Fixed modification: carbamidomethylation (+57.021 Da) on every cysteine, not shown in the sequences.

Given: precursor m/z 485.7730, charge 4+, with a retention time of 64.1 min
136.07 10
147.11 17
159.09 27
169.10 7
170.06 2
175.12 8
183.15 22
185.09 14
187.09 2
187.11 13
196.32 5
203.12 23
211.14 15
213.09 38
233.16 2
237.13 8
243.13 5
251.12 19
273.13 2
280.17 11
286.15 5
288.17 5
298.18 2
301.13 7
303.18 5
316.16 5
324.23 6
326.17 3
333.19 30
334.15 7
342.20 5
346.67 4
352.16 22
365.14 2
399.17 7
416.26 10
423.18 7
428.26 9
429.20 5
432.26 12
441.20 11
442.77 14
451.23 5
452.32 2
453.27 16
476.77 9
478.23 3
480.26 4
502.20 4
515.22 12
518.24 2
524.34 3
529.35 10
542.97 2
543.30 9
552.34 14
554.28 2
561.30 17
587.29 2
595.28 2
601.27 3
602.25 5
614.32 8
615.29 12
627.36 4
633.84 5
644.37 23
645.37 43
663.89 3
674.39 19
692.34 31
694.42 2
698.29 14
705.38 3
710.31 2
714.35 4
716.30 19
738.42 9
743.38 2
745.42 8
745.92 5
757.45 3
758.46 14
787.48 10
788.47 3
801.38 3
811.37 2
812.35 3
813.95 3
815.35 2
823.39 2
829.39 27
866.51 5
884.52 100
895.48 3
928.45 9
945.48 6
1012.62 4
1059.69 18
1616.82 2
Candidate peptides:
- VDVHYSNLKPLLEVWK 99%
Mods: none
Formula: C92H142N22O24
Monoisotopic mass: 1939.0567 Da
Precursor mass error: +3.2 ppm
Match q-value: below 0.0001
Protein match: Gfo/Idh/MocA-like oxidoreductase N-terminal domain-containing protein (SMACR_03899, A0A8S8ZQ12)
Location: 87-102
Measured neutral mass: 1939.063 Da
Peaks accounted for:
m/z 147.11: y1+
m/z 333.19: y2+
m/z 432.26: y3+
m/z 561.30: y4+
m/z 674.39: y5+
m/z 787.48: y6+
m/z 884.52: y7+
m/z 442.77: y7++
m/z 1012.62: y8+
m/z 663.89: y11++
m/z 745.42: y12++
m/z 813.95: y13++
m/z 542.97: y13+++
m/z 451.23: b4+
m/z 928.45: b8+
m/z 633.84: b11++
m/z 316.16: y2-NH3+
m/z 543.30: y4-H2O+
m/z 866.51: y7-H2O+
m/z 187.11: a2+
m/z 324.23: PLL internal
m/z 342.20: LEV internal
m/z 352.16: DVH internal
m/z 365.14: YSN internal
m/z 452.32: LKPL internal
m/z 453.27: PLLE internal
m/z 478.23: YSNL internal
m/z 502.20: HYSN internal
m/z 515.22: DVHY internal
m/z 552.34: PLLEV internal
m/z 738.42: PLLEVW internal
m/z 136.07: imm(Y)
m/z 159.09: imm(W)

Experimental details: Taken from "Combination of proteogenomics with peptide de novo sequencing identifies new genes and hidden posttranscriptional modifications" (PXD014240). Origin (species): Sordaria macrospora. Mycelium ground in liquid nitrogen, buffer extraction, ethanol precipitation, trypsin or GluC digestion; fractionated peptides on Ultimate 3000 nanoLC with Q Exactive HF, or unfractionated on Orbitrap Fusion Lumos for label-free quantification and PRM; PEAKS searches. Sample details: strain: R19027 (wild type); genotype: wild type; genome: PRJNA391581; material: mycelium; time: 7 days; medium: BMM liquid medium; method: trypsin digestion, pH 8. enzyme=trypsin.